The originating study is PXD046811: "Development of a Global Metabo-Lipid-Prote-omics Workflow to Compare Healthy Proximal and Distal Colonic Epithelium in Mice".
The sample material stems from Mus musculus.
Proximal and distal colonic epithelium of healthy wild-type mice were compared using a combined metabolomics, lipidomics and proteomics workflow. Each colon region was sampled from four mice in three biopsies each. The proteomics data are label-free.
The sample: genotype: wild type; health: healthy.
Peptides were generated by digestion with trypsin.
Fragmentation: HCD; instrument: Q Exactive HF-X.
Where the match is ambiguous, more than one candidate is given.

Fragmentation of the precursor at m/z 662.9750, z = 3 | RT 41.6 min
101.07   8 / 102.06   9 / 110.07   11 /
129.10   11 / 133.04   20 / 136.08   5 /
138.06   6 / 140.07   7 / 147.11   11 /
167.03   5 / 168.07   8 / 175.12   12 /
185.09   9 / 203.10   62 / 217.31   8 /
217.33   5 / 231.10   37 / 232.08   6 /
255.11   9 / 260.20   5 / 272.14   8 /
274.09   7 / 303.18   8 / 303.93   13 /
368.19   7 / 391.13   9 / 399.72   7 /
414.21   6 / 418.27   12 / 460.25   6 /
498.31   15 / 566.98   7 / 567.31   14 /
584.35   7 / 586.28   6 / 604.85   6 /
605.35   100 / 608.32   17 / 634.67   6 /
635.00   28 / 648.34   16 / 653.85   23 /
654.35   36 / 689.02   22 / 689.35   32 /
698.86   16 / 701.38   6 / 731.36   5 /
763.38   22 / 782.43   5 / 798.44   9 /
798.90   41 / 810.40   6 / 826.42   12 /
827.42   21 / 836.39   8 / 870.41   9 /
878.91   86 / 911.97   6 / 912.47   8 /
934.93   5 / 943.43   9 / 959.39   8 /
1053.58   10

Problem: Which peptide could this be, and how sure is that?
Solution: TEC(cam)AETPRDEPPADGTLK - 0.99

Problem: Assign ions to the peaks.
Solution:
878.91: y16^2
203.10: a2
798.90: y15^2
231.10: b2
763.38: y14^2
133.04: imm(C(cam))
698.86: y13^2
648.34: y12^2
418.27: y4
147.11: y1
129.10: y1-H2O
391.13: b3
943.43: y17^2
102.06: imm(E)
798.44: y8
399.72: y8^2
586.28: y16^3
701.38: y7
260.20: y2